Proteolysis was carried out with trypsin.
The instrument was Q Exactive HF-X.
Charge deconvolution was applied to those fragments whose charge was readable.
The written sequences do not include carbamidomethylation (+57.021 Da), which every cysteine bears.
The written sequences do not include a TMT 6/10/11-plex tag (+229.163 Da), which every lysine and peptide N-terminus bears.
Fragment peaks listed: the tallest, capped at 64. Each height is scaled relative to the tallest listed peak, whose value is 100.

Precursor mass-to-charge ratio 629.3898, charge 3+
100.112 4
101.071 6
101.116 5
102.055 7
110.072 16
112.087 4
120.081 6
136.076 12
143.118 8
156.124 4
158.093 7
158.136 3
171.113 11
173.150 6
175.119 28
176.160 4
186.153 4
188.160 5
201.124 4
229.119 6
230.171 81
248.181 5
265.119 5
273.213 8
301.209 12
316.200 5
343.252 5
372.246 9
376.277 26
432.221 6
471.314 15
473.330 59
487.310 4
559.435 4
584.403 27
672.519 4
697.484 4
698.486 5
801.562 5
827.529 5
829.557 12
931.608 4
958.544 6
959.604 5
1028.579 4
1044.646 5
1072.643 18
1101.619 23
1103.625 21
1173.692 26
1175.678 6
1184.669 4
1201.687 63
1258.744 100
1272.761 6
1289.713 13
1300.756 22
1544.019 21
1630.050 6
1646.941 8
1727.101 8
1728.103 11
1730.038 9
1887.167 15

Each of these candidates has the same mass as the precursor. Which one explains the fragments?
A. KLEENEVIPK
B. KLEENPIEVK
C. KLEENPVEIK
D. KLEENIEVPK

A, KLEENEVIPK.

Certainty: 0.98
Peaks accounted for: 376.277 -> y_1, 473.330 -> y_2, 829.557 -> b_3, 1072.643 -> b_5, 1201.687 -> b_6, 1300.756 -> b_7, 1184.669 -> b_6-NH3, 559.435 -> a_1, 672.519 -> a_2, 801.562 -> a_3, 1044.646 -> a_5, 1173.692 -> a_6, 1272.761 -> a_7, 102.055 -> Imm-E, 230.171 -> whole tag